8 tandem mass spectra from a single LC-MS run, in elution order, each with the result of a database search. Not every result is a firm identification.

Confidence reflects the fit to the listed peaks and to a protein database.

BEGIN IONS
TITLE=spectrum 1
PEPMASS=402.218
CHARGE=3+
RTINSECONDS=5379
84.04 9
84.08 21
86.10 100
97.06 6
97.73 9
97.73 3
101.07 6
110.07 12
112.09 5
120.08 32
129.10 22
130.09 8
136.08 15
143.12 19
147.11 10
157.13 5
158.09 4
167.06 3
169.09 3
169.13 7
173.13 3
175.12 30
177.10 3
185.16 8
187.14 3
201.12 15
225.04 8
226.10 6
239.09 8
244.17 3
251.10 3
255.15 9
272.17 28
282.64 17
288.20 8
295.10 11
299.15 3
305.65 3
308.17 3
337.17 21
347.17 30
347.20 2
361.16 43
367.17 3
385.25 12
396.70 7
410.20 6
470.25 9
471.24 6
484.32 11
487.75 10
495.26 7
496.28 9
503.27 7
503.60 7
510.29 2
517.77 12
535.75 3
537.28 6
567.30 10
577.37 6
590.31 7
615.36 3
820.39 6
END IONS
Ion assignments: y1 +R = 175.12, y2 +P = 272.17, y3 +I = 385.25, y4 +V = 484.32, y9^2 = 517.77, y10^2 +V = 567.30, b8 = 820.39, y1-NH3 = 158.09, y2-NH3 = 255.15, a2 = 143.12, imm. Q-NH3 = 84.04, imm. L/I = 86.10, imm. Q = 101.07, imm. R-NH3 = 112.09
Candidate: AVAQALEVIPR, carrying a calcium ion in place of two protons (+37.947 Da) at an undetermined site
Posterior probability: 90%

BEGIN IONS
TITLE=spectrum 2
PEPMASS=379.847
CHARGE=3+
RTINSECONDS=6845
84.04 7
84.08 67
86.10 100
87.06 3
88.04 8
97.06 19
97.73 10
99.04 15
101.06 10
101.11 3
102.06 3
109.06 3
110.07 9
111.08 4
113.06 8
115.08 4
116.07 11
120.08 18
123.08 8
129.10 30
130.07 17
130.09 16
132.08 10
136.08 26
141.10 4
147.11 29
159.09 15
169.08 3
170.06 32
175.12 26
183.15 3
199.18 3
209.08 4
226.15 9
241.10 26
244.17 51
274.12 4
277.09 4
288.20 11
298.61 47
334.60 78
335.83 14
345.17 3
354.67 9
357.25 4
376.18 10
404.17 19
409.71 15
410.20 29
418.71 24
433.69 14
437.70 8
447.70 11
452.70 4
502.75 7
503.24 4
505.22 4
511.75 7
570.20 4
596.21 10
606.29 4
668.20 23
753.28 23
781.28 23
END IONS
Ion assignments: y1 +K = 147.11, y2 +P = 244.17, y3 +I = 357.25, y7^2 = 418.71, y8^2 +W = 511.75, b5 = 668.20, b6 +L = 781.28, y1-H2O = 129.10, y1-NH3 = 130.09, y2-H2O = 226.15, y5-NH3 = 606.29, y7-H2O^2 = 409.71, y7-NH3^2 = 410.20, y8-H2O^2 = 502.75, y8-NH3^2 = 503.24, a1 = 88.04, a2 = 274.12, a6 = 753.28, imm. K-NH3 = 84.08, imm. L/I = 86.10, imm. N = 87.06, imm. K = 101.11, imm. W = 159.09
Candidate: DWNVDLIPK with a calcium ion in place of two protons (+37.947 Da); the site is not settled
Posterior probability: 90%

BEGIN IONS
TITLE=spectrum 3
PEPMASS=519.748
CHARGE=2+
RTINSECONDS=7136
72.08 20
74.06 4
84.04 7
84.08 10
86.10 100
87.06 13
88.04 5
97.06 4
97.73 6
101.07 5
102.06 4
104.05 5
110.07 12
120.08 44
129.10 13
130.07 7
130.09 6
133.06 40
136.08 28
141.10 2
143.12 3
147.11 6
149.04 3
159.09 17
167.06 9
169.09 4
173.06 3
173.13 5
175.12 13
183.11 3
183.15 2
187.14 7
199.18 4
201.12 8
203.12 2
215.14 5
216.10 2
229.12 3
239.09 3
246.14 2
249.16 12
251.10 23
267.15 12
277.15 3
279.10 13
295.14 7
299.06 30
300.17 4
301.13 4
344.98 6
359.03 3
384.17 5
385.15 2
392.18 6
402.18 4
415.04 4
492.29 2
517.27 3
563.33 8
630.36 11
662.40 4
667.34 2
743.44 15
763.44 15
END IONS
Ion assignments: no assignments
Candidate: no confident match

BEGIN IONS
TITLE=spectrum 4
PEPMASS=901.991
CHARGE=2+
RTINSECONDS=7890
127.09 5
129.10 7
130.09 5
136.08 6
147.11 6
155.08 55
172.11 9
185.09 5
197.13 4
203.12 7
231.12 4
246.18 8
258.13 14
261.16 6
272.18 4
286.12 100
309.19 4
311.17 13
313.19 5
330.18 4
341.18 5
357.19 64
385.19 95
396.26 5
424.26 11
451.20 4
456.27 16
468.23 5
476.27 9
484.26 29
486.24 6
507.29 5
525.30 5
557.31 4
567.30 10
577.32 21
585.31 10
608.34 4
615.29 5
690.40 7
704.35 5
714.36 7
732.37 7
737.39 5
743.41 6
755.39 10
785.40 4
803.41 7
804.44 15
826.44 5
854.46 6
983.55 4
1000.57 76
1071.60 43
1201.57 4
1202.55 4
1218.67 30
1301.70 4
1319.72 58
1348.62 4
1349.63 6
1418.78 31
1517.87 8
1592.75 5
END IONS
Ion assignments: y1 +K = 147.11, y2 +V = 246.18, y4 +TE = 476.27, y5 +T = 577.32, y6 +I = 690.40, y7 +N = 804.44, y9 +PV = 1000.57, y10 +A = 1071.60, y11 +F = 1218.67, y12 +T = 1319.72, y13 +V = 1418.78, y14 +V = 1517.87, b2 +PG = 155.08, b3 +M = 286.12, b4 +V = 385.19, b5 +V = 484.26, b6 +T = 585.31, b7 +F = 732.37, b8 +A = 803.41, y1-H2O = 129.10, y1-NH3 = 130.09, y12-H2O = 1301.70, b6-H2O = 567.30, b7-H2O = 714.36, b8-H2O = 785.40, a2 = 127.09, a3 = 258.13, a4 = 357.19, a5 = 456.27, int. PV = 197.13, int. MV-CO = 203.12, int. MV = 231.12, int. PVN = 311.17, int. PVNI = 424.26, int. PVNIT = 525.30
Candidate: PGMVVTFAPVNITTEVK
Posterior probability: 99%

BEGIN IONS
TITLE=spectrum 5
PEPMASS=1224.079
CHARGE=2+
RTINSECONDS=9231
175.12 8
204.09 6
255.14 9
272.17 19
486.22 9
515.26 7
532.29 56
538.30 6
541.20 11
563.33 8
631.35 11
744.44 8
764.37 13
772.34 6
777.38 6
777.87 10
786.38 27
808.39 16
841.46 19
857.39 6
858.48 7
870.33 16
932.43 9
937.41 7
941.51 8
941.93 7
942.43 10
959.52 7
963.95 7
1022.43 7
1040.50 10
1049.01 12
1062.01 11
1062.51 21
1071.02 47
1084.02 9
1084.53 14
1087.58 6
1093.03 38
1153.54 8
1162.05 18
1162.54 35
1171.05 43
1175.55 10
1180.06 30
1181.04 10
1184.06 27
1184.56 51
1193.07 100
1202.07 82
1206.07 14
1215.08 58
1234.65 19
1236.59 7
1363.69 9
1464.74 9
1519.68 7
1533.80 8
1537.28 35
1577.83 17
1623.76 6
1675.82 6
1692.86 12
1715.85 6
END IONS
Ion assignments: y1 +R = 175.12, y2 +P = 272.17, y4 +PY = 532.29, y5 +V = 631.35, y6 +L = 744.44, y7 +N = 858.48, y8 +T = 959.52, y9 +Q = 1087.58, y10 +F = 1234.65, y11 +E = 1363.69, y12 +T = 1464.74, y13 +L = 1577.83, y19^2 = 1093.03, b8 = 870.33, y2-NH3 = 255.14, y4-NH3 = 515.26, y7-NH3 = 841.46, y8-H2O = 941.51, y14-NH3^2 = 857.39, y16-NH3^2 = 963.95, y19-H2O^2 = 1084.02, y19-NH3^2 = 1084.53, parent-H2O^2 = 1215.08
Candidate: FDGALNVDLTEFQTNLVPYPR and a calcium ion in place of two protons (+37.947 Da), position not fixed by the fragments
Posterior probability: 90%

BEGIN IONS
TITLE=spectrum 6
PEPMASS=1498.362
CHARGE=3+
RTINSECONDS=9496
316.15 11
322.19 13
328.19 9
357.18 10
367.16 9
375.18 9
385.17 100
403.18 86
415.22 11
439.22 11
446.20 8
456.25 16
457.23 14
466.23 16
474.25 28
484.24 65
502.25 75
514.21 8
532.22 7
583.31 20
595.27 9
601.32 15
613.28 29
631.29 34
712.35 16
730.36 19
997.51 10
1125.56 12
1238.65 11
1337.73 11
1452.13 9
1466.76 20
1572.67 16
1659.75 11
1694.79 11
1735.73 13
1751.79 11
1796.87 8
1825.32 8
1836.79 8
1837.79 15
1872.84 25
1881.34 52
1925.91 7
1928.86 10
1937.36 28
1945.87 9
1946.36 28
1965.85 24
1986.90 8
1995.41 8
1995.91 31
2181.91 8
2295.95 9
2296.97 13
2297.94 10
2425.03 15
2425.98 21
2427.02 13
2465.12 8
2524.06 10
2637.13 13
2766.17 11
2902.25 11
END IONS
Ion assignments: y2 +FR = 322.19, y19 = 2297.94, y20 +E = 2427.02, y28^2 = 1659.75, b4 = 403.18, b5 +V = 502.25, b6 +V = 601.32, b7 +E = 730.36, y10-H2O^2 = 613.28, y31-NH3^2 = 1825.32, b4-H2O = 385.17, b5-H2O = 484.24, b6-H2O = 583.31, b7-H2O = 712.35, a4 = 375.18, a5 = 474.25, int. DTV = 316.15, int. VVE = 328.19, int. DTVV = 415.22, int. PYNA = 446.20, int. LVEN = 456.25
Candidate: VSDTVVEPYNATLSIHQLVENTDETYCIDNEALYDICFR
Posterior probability: 60%

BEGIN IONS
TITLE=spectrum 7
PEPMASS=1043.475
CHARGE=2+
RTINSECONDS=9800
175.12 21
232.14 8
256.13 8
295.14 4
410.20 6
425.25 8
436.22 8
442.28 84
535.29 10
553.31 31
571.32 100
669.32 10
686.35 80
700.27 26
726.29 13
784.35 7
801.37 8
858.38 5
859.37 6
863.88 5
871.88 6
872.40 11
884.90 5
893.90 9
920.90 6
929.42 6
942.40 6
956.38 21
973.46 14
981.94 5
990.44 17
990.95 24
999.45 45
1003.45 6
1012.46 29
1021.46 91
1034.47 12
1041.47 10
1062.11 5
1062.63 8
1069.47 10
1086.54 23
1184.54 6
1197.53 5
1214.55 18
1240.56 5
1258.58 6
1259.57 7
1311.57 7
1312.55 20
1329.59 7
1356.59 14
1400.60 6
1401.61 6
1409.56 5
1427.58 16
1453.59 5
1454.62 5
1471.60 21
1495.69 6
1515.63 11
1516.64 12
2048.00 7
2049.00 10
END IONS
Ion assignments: y1 +R = 175.12, y2 +G = 232.14, y4 +PL = 442.28, y5 +E = 571.32, y6 +D = 686.35, y7 +D = 801.37, y8 +A = 872.40, y9 +T = 973.46, y10 +I = 1086.54, y13 +FFD = 1495.69, b10 = 1214.55, b12 +AD = 1400.60, b13 +D = 1515.63, y4-NH3 = 425.25, y5-H2O = 553.31, y6-NH3 = 669.32, y7-NH3 = 784.35, y11-NH3 = 1184.54, b10-NH3 = 1197.53, parent-H2O^2 = 1034.47, b12 M+1 = 1401.61, b13 M+1 = 1516.64
Candidate: VNPT(+79.97)VFFDITADDEPLGR
Posterior probability: 85%

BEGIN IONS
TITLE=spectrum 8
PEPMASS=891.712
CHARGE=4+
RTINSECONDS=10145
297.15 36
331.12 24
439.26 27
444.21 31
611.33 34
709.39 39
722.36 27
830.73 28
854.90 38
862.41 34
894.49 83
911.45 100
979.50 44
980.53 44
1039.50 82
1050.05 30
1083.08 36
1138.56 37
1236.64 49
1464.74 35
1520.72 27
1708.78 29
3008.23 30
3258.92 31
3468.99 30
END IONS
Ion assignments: y8 = 979.50, y11 +SAV = 1236.64, y13 +DI = 1464.74, y16^2 +PLL = 894.49, b7 = 709.39, b10 +SEN = 1039.50, b11 +V = 1138.56, int. APQ = 297.15, int. LSEN = 444.21
Candidate: VEAPQALSENVLFGM(+15.99)GNPLLDISAVVDKDFLDK via the M+3 peak
Posterior probability: 55%

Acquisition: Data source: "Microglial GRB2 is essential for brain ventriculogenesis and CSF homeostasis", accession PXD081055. Organism: Mus musculus. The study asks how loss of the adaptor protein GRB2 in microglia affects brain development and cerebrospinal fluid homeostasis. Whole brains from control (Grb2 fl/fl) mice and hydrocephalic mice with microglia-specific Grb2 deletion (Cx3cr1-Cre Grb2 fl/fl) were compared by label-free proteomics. Whole brain lysed in RIPA, reduced, alkylated, chloroform/methanol precipitated, LysC/trypsin digested, C18 desalted; nanoLC (nanoACQUITY C18, 180 min gradient) on Q Exactive Plus, data-dependent top-20 HCD, label-free quantification. Experimental condition: material: whole brain; genotype: wild type (Grb2 fl/fl control). Proteins were digested with trypsin. The fragmentation method was HCD, and the measurements were made on Q Exactive Plus.